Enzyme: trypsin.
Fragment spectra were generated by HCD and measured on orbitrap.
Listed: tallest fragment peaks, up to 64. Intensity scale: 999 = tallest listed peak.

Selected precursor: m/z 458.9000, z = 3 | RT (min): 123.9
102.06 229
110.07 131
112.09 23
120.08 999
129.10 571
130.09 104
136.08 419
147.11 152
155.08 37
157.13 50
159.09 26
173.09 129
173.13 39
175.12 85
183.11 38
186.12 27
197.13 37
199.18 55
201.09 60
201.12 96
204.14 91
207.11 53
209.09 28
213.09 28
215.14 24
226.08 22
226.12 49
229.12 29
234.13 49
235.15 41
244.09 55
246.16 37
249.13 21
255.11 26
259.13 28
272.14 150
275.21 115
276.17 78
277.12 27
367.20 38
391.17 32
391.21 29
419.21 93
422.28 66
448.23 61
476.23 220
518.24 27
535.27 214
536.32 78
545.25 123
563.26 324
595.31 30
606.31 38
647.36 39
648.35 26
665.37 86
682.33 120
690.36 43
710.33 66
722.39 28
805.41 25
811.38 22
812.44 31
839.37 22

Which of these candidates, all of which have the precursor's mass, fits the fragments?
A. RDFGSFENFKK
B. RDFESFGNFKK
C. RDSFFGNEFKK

A: RDFGSFENFKK.

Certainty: secure, 99%
Assigned peaks: 120.08 F immonium; 129.10 y1-H2O; 563.26 b5; 102.06 E immonium; 476.23 b4; 535.27 a5; 147.11 y1; 272.14 b2; 545.25 b5-H2O; 682.33 a6; 275.21 y2; 130.09 y1-NH3; 419.21 b3; 665.37 y5; 276.17 internal FK; 536.32 y4; 710.33 b6; 422.28 y3; 448.23 a4; 244.09 internal EN; 647.36 y5-H2O; 812.44 y6; 391.21 a3; 277.12 internal FE; 255.11 b2-NH3; 112.09 R-NH3 immonium; 811.38 a7; 839.37 b7; 226.08 internal EN-H2O; 249.13 internal FE-CO